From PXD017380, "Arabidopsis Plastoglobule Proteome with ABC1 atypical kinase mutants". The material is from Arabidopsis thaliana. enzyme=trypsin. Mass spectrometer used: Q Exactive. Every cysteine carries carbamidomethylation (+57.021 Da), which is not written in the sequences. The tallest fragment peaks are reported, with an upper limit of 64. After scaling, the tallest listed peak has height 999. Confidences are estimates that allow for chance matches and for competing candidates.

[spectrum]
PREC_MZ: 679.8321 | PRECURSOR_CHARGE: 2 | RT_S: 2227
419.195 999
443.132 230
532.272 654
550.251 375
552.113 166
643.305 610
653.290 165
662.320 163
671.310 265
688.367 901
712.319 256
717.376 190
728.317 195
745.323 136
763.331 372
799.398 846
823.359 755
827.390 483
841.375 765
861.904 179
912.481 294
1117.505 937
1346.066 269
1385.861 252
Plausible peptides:
#1 LQYLEGVIDER with an aluminium ion in place of three protons (+23.958 Da); the site is not settled - 0.90
Measured neutral mass: 1357.650 Da
Matched peaks: 419.195 = y3 | 532.272 = y4 | 550.251 = y9-H2O++ | 643.305 = a5 | 653.290 = b5-H2O | 671.310 = b5 | 688.367 = y6 | 728.317 = b6 | 799.398 = a7 | 823.359 = y7-H2O | 827.390 = b7 | 841.375 = y7 | 1117.505 = y9